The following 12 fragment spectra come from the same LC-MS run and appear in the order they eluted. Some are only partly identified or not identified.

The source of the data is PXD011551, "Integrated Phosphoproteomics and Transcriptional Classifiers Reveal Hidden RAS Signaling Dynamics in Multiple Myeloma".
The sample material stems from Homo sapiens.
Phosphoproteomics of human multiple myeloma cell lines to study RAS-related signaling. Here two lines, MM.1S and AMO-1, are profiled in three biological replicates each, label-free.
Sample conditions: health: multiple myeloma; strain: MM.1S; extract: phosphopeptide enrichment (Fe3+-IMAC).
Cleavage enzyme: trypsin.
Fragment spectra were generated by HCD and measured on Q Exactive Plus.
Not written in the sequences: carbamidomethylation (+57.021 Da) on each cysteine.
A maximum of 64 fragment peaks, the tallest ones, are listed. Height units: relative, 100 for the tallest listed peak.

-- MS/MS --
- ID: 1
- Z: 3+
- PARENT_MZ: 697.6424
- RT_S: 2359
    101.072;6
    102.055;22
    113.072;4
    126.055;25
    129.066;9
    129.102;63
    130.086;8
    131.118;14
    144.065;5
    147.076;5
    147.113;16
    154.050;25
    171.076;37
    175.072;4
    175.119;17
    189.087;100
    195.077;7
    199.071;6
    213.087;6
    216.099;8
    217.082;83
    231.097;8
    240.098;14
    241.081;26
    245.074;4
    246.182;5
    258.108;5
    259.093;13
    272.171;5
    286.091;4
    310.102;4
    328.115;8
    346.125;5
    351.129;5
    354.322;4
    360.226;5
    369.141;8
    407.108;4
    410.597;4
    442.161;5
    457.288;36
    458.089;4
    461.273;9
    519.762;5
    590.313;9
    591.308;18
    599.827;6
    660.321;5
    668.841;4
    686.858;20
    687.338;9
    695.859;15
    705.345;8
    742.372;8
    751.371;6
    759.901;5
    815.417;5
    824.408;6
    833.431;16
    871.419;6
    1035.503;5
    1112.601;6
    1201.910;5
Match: SEEEQS(ph)SSSVKKDETNVK
How sure: speculative, 30%
Lower-ranked matches: SEEEQSS(ph)SSVKKDETNVK, speculative, 25%; SEEEQSSSS(ph)VKKDETNVK, speculative, 25%; SEEEQSSS(ph)SVKKDETNVK, speculative, 15%
The peaks do not settle the modification site.
Precursor neutral mass: 2089.905 Da
Fragment assignments, assuming the first:
101.072: Imm-Q
102.055: Imm-E
129.102: y1-H2O
130.086: y1-NH3
147.113: y1
189.087: a2
199.071: b2-H2O
217.082: b2
246.182: y2
328.115: b3-H2O
346.125: b3
360.226: y3
461.273: y4
590.313: y5
687.338: y6-H2O
695.859: y13-H3PO4²⁺
705.345: y6
759.901: y14-H3PO4²⁺
815.417: y7-H2O
824.408: y15-H3PO4²⁺
833.431: y7

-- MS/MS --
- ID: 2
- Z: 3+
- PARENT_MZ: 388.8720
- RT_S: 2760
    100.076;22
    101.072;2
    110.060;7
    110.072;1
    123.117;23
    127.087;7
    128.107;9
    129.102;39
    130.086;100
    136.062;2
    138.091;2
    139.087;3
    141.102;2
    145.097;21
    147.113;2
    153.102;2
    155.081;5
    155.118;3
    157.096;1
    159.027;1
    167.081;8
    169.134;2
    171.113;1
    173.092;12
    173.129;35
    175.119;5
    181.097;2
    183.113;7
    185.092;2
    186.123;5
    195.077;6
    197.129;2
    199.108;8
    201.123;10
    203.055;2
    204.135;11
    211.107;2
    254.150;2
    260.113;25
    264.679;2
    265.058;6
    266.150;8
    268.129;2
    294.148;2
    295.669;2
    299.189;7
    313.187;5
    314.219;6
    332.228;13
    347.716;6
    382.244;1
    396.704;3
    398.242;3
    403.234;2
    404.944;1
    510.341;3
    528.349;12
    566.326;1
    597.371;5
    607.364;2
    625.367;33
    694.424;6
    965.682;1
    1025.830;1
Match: ATVTPS(ph)PVKGK
How sure: firm, 99%
PTMs: phosphorylation on S6
Precursor neutral mass: 1163.594 Da
Stretches of unproven order: A1-T2, V3-T4, P5-S6, P7-V8
Fragment assignments:
129.102: y1-H2O
130.086: y1-NH3
145.097: a2
147.113: y1
155.081: b2-H2O
173.092: b2
186.123: y2-H2O
204.135: y2
254.150: b3-H2O
264.679: y5²⁺
299.189: y6-H3PO4²⁺
314.219: y3-H2O
332.228: y3
347.716: y7-H3PO4²⁺
382.244: int PVKG
396.704: y7²⁺
398.242: y8-H3PO4²⁺
528.349: y5
597.371: y6-H3PO4
694.424: y7-H3PO4

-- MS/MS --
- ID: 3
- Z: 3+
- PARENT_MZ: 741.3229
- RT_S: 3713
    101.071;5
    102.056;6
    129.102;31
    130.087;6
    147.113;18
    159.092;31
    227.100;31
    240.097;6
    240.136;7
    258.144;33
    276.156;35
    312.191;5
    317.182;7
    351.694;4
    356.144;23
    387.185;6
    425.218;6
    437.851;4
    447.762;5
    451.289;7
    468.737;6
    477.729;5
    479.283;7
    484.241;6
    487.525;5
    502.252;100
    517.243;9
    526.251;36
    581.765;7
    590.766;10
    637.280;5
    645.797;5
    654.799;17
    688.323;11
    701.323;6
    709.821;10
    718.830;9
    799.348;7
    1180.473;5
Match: KRGHT(ph)ASESDEQQWPEEK
How sure: tentative, 60%
Lower-ranked matches: KRGHTAS(ph)ESDEQQWPEEK, speculative, 25%; KRGHTASES(ph)DEQQWPEEK, speculative, 10%
The peaks do not settle the modification site.
Precursor neutral mass: 2220.947 Da
Fragment assignments, assuming the first:
101.071: Imm-Q
102.056: Imm-E
129.102: y1-H2O
130.087: y1-NH3
147.113: y1
159.092: Imm-W
227.100: int PE
258.144: y2-H2O
276.156: y2
317.182: b6-H3PO4²⁺
356.144: int PEE
387.185: y3-H2O
425.218: b8-H3PO4²⁺
451.289: a4
468.737: b9-H3PO4²⁺
479.283: b4
484.241: y4-H2O
502.252: y4
526.251: b10-H3PO4²⁺
590.766: b11-H3PO4²⁺
654.799: b12-H3PO4²⁺
718.830: b13-H3PO4²⁺

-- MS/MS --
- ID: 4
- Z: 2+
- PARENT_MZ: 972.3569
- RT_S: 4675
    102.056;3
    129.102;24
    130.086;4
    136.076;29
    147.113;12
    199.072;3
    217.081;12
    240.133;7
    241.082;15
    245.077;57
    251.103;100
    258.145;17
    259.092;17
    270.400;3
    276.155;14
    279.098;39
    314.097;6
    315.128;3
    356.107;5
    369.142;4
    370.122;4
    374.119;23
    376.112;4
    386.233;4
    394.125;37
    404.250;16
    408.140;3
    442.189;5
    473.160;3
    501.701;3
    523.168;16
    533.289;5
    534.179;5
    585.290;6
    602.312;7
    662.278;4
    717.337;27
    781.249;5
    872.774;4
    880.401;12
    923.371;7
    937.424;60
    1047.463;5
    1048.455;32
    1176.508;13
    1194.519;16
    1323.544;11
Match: DYDEEEQGYDS(ph)EKEK
How sure: firm, 99%
PTMs: phosphorylation on S11
Precursor neutral mass: 1942.699 Da
Stretches of unproven order: D1-Y2, Q7-S11
Fragment assignments:
102.056: Imm-E
129.102: y1-H2O
130.086: y1-NH3
136.076: Imm-Y
147.113: y1
217.081: int DE-CO
241.082: int EE-H2O
245.077: int DE
251.103: a2
258.145: y2-H2O
259.092: int EE
276.155: y2
279.098: b2
315.128: int EQG
356.107: int DEE-H2O
374.119: int DEE
376.112: b3-H2O
394.125: b3
404.250: y3
408.140: int YDE
523.168: b4
533.289: y4
602.312: y5-H3PO4
717.337: y6-H3PO4
781.249: b6
880.401: y7-H3PO4
923.371: prec-H3PO4²⁺
937.424: y8-H3PO4
1194.519: y10-H3PO4

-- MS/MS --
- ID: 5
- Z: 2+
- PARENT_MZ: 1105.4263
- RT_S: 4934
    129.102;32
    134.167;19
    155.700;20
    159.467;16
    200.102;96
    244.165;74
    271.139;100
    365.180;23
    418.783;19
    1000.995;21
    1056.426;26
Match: AQAVSEEEEEEEGKS(ph)SS(ph)PK
How sure: speculative, 20%
Lower-ranked matches: AQAVS(ph)EEEEEEEGKSSS(ph)PK, speculative, 15%; AQAVSEEEEEEEGKSS(ph)S(ph)PK, speculative, 15%
The peaks do not settle the modification site.
Precursor neutral mass: 2208.838 Da
Fragment assignments, assuming the first:
129.102: y1-H2O
200.102: b2
244.165: y2
271.139: b3
1056.426: prec-H3PO4²⁺

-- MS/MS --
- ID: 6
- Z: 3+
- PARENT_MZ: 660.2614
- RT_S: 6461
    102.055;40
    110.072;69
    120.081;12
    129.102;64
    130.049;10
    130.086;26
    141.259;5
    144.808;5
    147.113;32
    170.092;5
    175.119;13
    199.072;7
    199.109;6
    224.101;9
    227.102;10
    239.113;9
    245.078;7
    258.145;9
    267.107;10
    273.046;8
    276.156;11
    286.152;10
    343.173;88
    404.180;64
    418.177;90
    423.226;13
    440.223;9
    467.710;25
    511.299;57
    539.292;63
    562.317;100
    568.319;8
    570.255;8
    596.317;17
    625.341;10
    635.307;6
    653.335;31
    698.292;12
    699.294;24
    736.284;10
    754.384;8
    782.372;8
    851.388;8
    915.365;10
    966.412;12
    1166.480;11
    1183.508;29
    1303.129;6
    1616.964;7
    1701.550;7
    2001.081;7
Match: REGPVGGES(ph)DSEEM(ox)FEK
How sure: good, 85%
Lower-ranked matches: REGPVGGESDS(ph)EEM(ox)FEK, speculative, 15%
The peaks do not settle the modification site.
PTMs: phosphorylation on S9 and oxidation on M14
Precursor neutral mass: 1977.762 Da
Stretches of unproven order: R1-E2, S9-D10, S11-E12
Fragment assignments, assuming the first:
102.055: Imm-E
120.081: Imm-F
129.102: y1-H2O
130.086: y1-NH3
147.113: y1
258.145: y2-H2O
276.156: y2
286.152: b2
343.173: b3
423.226: y3
440.223: b4
511.299: a5
539.292: b5
568.319: a6
570.255: y4
596.317: b6
625.341: a7
653.335: b7
699.294: y5
754.384: a8
782.372: b8
851.388: b9-H3PO4
915.365: y7
966.412: b10-H3PO4

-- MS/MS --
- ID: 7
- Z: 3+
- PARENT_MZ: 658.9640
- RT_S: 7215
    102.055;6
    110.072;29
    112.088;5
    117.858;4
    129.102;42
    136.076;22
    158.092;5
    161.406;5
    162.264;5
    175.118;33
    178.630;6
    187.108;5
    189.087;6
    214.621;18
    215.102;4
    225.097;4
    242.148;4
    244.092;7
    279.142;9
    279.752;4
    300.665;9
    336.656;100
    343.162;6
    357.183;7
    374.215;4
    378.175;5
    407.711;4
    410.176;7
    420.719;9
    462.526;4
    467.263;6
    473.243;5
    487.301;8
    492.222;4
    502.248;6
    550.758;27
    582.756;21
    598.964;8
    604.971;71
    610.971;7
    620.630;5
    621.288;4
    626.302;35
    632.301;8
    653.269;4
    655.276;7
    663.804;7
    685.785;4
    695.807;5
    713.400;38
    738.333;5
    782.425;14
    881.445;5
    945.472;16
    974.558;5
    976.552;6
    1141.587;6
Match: RRDEDM(ox)LYS(ph)PELAQR
How sure: firm, 99%
PTMs: oxidation on M6 and phosphorylation on S9
Precursor neutral mass: 1973.870 Da
Stretches of unproven order: R1-D3, L7-S9, P10-E11, A13-Q14
Fragment assignments:
102.055: Imm-E
112.088: Imm-R-NH3
136.076: Imm-Y
158.092: y1-NH3
175.118: y1
214.621: b3²⁺
279.142: b4²⁺
336.656: b5²⁺
357.183: y3-NH3
374.215: y3
410.176: b6²⁺
473.243: y8-H3PO4²⁺
487.301: y4
582.756: b9-H3PO4²⁺
626.302: prec-H3PO4³⁺
655.276: b5-NH3
695.807: b11-H3PO4²⁺
713.400: y6
782.425: y7-H3PO4
945.472: y8-H3PO4

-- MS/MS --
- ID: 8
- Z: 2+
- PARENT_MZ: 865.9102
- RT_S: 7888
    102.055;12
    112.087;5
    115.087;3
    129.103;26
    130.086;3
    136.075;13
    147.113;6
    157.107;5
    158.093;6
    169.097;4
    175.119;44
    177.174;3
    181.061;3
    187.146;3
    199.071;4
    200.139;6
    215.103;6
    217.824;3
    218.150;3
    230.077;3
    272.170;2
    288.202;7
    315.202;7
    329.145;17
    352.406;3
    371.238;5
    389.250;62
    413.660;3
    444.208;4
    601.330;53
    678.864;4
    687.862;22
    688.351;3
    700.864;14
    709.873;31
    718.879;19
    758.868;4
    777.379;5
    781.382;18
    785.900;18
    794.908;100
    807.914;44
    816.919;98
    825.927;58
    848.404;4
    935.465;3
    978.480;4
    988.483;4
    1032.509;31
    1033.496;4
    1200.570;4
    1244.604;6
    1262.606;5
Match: VDNLTYRTS(ph)PDTLR
How sure: fair, 70%
Lower-ranked matches: VDNLT(ph)YRTSPDTLR, speculative, 15%; VDNLTYRT(ph)SPDTLR, speculative, 5%
The peaks do not settle the modification site.
Precursor neutral mass: 1729.806 Da
Fragment assignments, assuming the first:
112.087: Imm-R-NH3
136.075: Imm-Y
157.107: y1-H2O
158.093: y1-NH3
175.119: y1
215.103: b2
230.077: int DN
288.202: y2
329.145: b3
371.238: y3-H2O
389.250: y3
444.208: int DNLT
601.330: y5
709.873: y12-H3PO4²⁺
758.868: y12²⁺
816.919: prec-H3PO4²⁺
1032.509: b9-H3PO4

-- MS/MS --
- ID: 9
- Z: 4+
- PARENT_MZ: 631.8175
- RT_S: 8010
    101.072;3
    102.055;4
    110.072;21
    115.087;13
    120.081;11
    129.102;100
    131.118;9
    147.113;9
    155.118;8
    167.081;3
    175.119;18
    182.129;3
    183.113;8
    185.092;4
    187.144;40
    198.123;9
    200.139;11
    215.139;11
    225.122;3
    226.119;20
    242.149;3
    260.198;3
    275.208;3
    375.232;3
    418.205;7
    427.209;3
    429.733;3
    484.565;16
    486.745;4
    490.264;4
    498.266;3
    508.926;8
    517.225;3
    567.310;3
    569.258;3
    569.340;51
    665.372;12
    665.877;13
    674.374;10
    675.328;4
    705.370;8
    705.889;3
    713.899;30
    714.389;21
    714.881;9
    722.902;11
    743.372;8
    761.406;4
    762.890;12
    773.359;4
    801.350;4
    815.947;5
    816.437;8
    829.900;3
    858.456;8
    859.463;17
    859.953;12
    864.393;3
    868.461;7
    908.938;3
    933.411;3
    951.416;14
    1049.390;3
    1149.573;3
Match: KAPSTSHSGFPPVANGPRS(ph)PPSLR
How sure: firm, 99%
PTMs: phosphorylation on S19
Precursor neutral mass: 2523.241 Da
Stretches of unproven order: K1-A2, S4-G9, P11-S19, S22-L23
Fragment assignments:
110.072: Imm-H
120.081: Imm-F
175.119: y1
182.129: b2-H2O
183.113: b2-NH3
200.139: b2
375.232: y3
418.205: b9-H2O²⁺
427.209: b9²⁺
486.745: y8-NH3²⁺
508.926: y14³⁺
567.310: y11-H3PO4²⁺
569.340: y5
665.372: y13-H3PO4²⁺
665.877: y13-H3PO4²⁺+i
705.370: y13-H2O²⁺
713.899: y14-H3PO4²⁺
743.372: y21³⁺
762.890: y14²⁺
815.947: y16-H3PO4²⁺
859.463: y17-H3PO4²⁺
1149.573: y23-H3PO4²⁺

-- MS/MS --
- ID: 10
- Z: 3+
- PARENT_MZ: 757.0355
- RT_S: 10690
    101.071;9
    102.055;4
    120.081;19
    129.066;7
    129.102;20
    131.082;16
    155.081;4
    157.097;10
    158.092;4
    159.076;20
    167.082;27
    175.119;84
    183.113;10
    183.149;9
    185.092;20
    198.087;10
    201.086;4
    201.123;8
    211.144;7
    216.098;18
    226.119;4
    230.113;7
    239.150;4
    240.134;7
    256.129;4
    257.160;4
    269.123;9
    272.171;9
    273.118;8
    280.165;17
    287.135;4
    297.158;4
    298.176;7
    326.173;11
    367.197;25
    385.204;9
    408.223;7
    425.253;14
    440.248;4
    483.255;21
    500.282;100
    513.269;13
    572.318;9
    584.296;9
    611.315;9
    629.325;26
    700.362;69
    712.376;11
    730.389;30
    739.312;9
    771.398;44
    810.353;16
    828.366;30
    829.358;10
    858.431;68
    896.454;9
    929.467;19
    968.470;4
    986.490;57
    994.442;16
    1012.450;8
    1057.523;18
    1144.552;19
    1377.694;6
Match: KQS(ph)VFSAPSLSAGASAAEPLDR
How sure: firm, 98%
PTMs: phosphorylation on S3
Precursor neutral mass: 2268.085 Da
Stretches of unproven order: K1-Q2, S3-A7, P8-S9, P19-D21
Fragment assignments:
101.071: Imm-Q
102.055: Imm-E
120.081: b2-H2O²⁺
129.066: int AG
131.082: int SA-CO
157.097: int PS-CO
158.092: y1-NH3
159.076: int SA
167.082: int PS-H2O
175.119: y1
183.113: int SL-H2O
183.149: int PL-CO
185.092: int PS
198.087: int SAG-H2O
201.086: int AE
201.123: int SL
211.144: int PL
216.098: int SAG
230.113: int ASA
239.150: b2-H2O
240.134: b2-NH3
256.129: int SAP
257.160: b2
273.118: y2-NH3
280.165: int PSL-H2O
287.135: int SAGA
298.176: int PSL
326.173: int PLD
425.253: b4-H3PO4
483.255: y4-NH3
500.282: y4
513.269: int PSLSAG
572.318: b5-H3PO4
611.315: y5-H2O
629.325: y5
700.362: y6
730.389: b7-H3PO4
739.312: b6-H2O
771.398: y7
810.353: b7-H2O
828.366: b7
858.431: y8
929.467: y9
986.490: y10
994.442: b9-H2O
1012.450: b9
1057.523: y11
1144.552: y12

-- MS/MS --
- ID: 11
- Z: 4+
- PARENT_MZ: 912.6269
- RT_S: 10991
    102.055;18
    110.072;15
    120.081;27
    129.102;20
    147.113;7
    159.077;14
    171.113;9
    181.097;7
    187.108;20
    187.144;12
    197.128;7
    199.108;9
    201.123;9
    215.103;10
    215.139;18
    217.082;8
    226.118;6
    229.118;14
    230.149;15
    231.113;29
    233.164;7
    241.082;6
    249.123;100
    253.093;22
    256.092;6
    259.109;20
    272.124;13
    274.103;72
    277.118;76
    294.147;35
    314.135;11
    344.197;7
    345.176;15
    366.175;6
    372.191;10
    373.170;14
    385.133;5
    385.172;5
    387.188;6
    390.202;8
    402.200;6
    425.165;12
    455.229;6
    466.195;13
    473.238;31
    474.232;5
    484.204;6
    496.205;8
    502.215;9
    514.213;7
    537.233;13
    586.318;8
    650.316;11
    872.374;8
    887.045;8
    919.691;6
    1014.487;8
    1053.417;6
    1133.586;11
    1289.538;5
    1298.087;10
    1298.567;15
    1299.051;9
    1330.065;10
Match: EFITGDVEPTDAESEWHS(ph)ENEEEEKLAGDM(ox)K
How sure: fair, 70%
Lower-ranked matches: EFITGDVEPTDAES(ph)EWHSENEEEEKLAGDM(ox)K, speculative, 10%; EFITGDVEPT(ph)DAESEWHSENEEEEKLAGDM(ox)K, speculative, 5%
The peaks do not settle the modification site.
Precursor neutral mass: 3646.478 Da
Fragment assignments, assuming the first:
102.055: a1
110.072: Imm-H
120.081: Imm-F
129.102: y1-H2O
147.113: y1
159.077: int TG
171.113: int PT-CO
181.097: int PT-H2O
187.108: int DV-CO
187.144: int IT-CO
197.128: int IT-H2O
199.108: int PT
201.123: int VE-CO
215.103: int DV
215.139: int IT
217.082: int TD
229.118: int VE
230.149: y2-CH4SO
249.123: a2
256.092: int TGD-H2O
259.109: b2-H2O
272.124: int GDV
274.103: int TGD
277.118: b2
294.147: y2
314.135: int PTD
345.176: y3-CH4SO
372.191: b3-H2O
373.170: int TGDV
385.172: int PTDA
387.188: int EEK
390.202: b3
402.200: y4-CH4SO
466.195: y4
473.238: b4-H2O
514.213: int PTDAE
537.233: y5
586.318: y6-CH4SO
650.316: y6
872.374: y15-H3PO4²⁺
919.691: y23³⁺
1330.065: y23-H3PO4²⁺

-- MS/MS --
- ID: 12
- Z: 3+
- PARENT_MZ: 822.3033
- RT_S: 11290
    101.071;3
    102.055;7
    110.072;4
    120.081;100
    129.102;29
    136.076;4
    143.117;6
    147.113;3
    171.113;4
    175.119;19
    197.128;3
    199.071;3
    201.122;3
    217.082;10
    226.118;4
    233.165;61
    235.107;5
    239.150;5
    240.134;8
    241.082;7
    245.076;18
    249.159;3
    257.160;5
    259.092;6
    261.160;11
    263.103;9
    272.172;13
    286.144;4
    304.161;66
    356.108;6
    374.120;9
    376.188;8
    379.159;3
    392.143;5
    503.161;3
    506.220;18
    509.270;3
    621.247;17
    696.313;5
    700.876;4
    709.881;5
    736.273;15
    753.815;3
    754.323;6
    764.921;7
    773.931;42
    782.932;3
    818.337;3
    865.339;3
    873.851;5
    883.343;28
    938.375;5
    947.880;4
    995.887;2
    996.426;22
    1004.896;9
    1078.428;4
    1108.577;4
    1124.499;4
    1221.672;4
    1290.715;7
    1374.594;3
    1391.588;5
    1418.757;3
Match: LFDEEEDS(ph)S(ph)EKLFDDSDER
How sure: firm, 99%
PTMs: phosphorylation on S8 and phosphorylation on S9
Precursor neutral mass: 2463.888 Da
Stretches of unproven order: L1-F2, E4-K11, S16-D17
Fragment assignments:
102.055: Imm-E
120.081: Imm-F
175.119: y1
217.082: int DE-CO
233.165: a2
235.107: int FD-CO
241.082: int EE-H2O
245.076: int DE
259.092: int EE
261.160: b2
263.103: int FD
304.161: y2
356.108: int DEE-H2O
374.120: int DEE
376.188: b3
392.143: int FDE
503.161: int DEEE
506.220: y4
621.247: y5
736.273: y6
865.339: y7-H2O
873.851: b14-H3PO4²⁺
883.343: y7
996.426: y8